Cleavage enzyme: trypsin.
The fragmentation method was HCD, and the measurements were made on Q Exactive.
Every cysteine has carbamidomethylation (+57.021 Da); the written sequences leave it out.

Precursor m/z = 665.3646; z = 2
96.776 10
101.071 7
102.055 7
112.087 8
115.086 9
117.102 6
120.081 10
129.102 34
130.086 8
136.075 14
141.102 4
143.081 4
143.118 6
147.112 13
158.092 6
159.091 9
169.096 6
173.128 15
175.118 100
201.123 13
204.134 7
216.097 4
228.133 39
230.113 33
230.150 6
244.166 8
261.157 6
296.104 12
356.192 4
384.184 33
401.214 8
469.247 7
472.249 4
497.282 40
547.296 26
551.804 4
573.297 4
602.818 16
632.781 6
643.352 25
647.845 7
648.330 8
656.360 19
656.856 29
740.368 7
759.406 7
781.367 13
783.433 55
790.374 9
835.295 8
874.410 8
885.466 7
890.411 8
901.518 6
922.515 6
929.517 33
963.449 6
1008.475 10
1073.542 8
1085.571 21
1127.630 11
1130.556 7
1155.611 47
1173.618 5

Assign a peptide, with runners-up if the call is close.
VQYRPLTAPER (0.99)

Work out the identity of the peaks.
101.071 = Imm-Q, 102.055 = Imm-E, 112.087 = Imm-R-NH3, 136.075 = Imm-Y, 141.102 = int AP-CO, 158.092 = y1-NH3, 169.096 = int AP, 175.118 = y1, 228.133 = b2, 384.184 = y3-NH3, 401.214 = y3, 472.249 = y4, 547.296 = b4, 551.804 = y9^2, 573.297 = y5, 656.360 = precursor-H2O^2, 656.856 = precursor-NH3^2, 783.433 = y7, 901.518 = a8, 922.515 = y8-NH3, 929.517 = b8, 1085.571 = y9-NH3, 1155.611 = b10

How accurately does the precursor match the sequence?
The calculated m/z equals 665.3673; accordingly, the error equals -4.1 ppm.